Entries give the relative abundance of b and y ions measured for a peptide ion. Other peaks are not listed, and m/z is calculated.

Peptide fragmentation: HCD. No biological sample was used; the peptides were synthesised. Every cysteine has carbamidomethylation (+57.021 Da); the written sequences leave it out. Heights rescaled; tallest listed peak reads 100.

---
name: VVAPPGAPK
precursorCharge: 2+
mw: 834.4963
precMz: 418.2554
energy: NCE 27
mz_values: [147.11, 199.14, 235.14, 244.17, 270.18, 283.67, 315.20, 319.19, 368.72, 372.22, 469.28, 566.33, 592.35, 637.37, 736.44]
intensity_values: [1, 42, 1, 4, 8, 18, 1, 7, 1, 1, 17, 47, 1, 100, 9]
assignment: ["y1+", "b2+", "y5++", "y2+", "b3+", "y6++", "y3+", "y7++", "y8++", "y4+", "y5+", "y6+", "b7+", "y7+", "y8+"]

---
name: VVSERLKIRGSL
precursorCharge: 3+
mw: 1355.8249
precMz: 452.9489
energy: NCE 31
mz_values: [132.10, 199.14, 415.22, 432.26, 463.30, 471.81, 536.34, 541.35, 545.34, 579.85, 613.37, 629.39, 673.44, 786.52, 925.58]
intensity_values: [1, 3, 1, 1, 1, 4, 2, 1, 2, 100, 1, 55, 1, 2, 1]
assignment: ["y1+", "b2+", "b4+", "y4+", "b8++", "y8++", "y9++", "b9++", "y5+", "y10++", "b11++", "y11++", "y6+", "y7+", "b8+"]

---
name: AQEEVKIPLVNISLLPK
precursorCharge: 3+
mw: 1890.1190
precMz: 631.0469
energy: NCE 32
mz_values: [147.11, 200.10, 244.17, 329.15, 357.25, 448.25, 458.19, 547.35, 557.26, 557.37, 603.89, 611.35, 667.94, 670.45, 685.35, 717.48, 784.49, 798.44, 846.52, 883.56, 1008.57, 1093.70, 1107.64, 1206.78, 1221.68]
intensity_values: [22, 74, 100, 14, 19, 17, 10, 20, 14, 47, 3, 5, 4, 21, 10, 4, 60, 38, 33, 30, 27, 77, 10, 12, 3]
assignment: ["y1+", "b2+", "y2+", "b3+", "y3+", "b8++", "b4+", "y10++", "b5+", "y5+", "y11++", "b11++", "y12++", "y6+", "b6+", "y13++", "y7+", "b7+", "y15++", "y8+", "b9+", "y10+", "b10+", "y11+", "b11+"]

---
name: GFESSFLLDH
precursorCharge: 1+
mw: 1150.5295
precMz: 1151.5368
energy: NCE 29
mz_values: [156.08, 205.10, 271.10, 334.14, 384.19, 421.17, 497.27, 508.20, 644.34, 655.27, 731.37, 768.36, 818.40, 881.44, 947.45, 996.47, 1094.52]
intensity_values: [61, 13, 76, 15, 100, 14, 77, 12, 34, 29, 22, 42, 35, 19, 13, 19, 2]
assignment: ["y1+", "b2+", "y2+", "b3+", "y3+", "b4+", "y4+", "b5+", "y5+", "b6+", "y6+", "b7+", "y7+", "b8+", "y8+", "b9+", "y9+"]

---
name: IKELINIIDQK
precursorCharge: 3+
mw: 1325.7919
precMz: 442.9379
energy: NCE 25
mz_values: [147.11, 242.19, 242.66, 252.14, 275.17, 299.20, 308.69, 356.22, 365.71, 371.23, 390.20, 412.77, 422.25, 469.31, 484.31, 503.28, 526.82, 597.40, 607.36, 616.37, 711.44, 730.41, 824.52, 843.49, 956.58, 1085.62]
intensity_values: [6, 4, 1, 8, 32, 2, 5, 11, 3, 6, 54, 3, 1, 1, 20, 100, 1, 14, 19, 29, 39, 28, 13, 1, 1, 1]
assignment: ["y1+", "b2+", "b4++", "y4++", "y2+", "b5++", "y5++", "b6++", "y6++", "b3+", "y3+", "b7++", "y7++", "b8++", "b4+", "y4+", "b9++", "b5+", "y10++", "y5+", "b6+", "y6+", "b7+", "y7+", "y8+", "y9+"]

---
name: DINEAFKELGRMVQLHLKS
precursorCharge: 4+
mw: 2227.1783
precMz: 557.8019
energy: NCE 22
mz_values: [106.05, 229.12, 234.14, 242.65, 343.16, 347.23, 427.92, 470.93, 472.20, 484.29, 513.63, 544.61, 562.66, 584.83, 586.33, 627.99, 629.35, 641.38, 667.36, 705.06, 705.90, 708.39, 947.45]
intensity_values: [2, 13, 1, 1, 2, 1, 3, 1, 1, 1, 1, 1, 3, 3, 8, 2, 6, 2, 100, 1, 2, 6, 1]
assignment: ["y1+", "b2+", "y2+", "y4++", "b3+", "y3+", "y11+++", "y12+++", "b4+", "y4+", "y13+++", "b14+++", "y14+++", "y10++", "y15+++", "b16+++", "y16+++", "y11++", "y17+++", "y18+++", "y12++", "b18+++", "b8+"]